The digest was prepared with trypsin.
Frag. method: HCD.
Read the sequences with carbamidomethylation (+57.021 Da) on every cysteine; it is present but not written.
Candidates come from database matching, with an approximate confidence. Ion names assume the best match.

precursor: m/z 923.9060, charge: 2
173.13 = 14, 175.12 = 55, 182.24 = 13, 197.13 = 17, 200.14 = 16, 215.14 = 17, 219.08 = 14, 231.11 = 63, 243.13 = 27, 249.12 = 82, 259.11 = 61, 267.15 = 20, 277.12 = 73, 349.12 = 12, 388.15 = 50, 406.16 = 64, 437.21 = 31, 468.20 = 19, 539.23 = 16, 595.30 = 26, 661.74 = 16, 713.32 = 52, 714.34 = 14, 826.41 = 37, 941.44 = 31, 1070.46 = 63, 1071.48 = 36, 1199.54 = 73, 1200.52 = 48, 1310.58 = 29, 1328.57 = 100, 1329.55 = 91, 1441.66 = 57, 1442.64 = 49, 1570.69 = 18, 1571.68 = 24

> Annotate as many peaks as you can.
175.12: y1 | 215.14: internal-EI-CO | 243.13: internal-EI | 249.12: a2 | 259.11: b2-H2O | 277.12: b2 | 388.15: b3-H2O | 406.16: b3 | 437.21: y3 | 713.32: y5 | 826.41: y6 | 941.44: y7 | 1070.46: y8 | 1199.54: y9 | 1310.58: y10-H2O | 1328.57: y10 | 1441.66: y11 | 1570.69: y12

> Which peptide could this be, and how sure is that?
EFEIEEEDIFEFDR - 0.99